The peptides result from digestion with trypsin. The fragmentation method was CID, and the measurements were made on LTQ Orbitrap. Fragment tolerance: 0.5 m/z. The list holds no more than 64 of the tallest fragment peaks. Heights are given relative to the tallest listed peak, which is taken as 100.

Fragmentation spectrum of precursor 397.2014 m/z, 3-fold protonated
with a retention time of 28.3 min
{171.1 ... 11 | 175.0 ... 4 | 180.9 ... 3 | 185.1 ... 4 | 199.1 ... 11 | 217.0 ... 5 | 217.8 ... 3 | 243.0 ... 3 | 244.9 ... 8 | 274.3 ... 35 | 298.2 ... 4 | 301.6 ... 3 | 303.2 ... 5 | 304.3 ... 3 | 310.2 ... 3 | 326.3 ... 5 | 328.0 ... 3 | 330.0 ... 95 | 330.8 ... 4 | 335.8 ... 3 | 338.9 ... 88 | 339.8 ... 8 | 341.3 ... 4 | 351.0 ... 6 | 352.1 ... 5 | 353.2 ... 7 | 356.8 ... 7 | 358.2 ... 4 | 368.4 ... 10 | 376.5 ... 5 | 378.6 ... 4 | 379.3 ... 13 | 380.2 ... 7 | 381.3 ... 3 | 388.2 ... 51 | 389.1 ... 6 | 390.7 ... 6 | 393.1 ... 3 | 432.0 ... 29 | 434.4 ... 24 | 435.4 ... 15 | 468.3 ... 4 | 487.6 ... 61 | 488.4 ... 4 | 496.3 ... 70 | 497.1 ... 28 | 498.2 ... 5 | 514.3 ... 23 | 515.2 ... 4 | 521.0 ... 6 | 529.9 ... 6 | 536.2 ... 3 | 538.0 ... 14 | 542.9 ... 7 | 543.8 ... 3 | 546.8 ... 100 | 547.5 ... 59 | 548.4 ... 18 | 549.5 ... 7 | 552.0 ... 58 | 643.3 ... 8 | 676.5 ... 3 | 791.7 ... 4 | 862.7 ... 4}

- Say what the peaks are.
  y2 303.2
y3 434.4
y4 547.5
y4^2 274.3
y5 676.5
y5^2 338.9
y7^2 432.0
y8^2 496.3
y9^2 546.8
b2 199.1
b5 514.3
b6 643.3
y9-H2O^2 538.0
b3-H2O 310.2
a2 171.1
b5 isotope 515.2
y4 isotope 548.4

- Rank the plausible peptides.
    PTEADELMKR (prob. 99%)

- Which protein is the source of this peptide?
  Glucose-6-phosphate 1-dehydrogenase (G6PD, P11413), residues 489 to 498.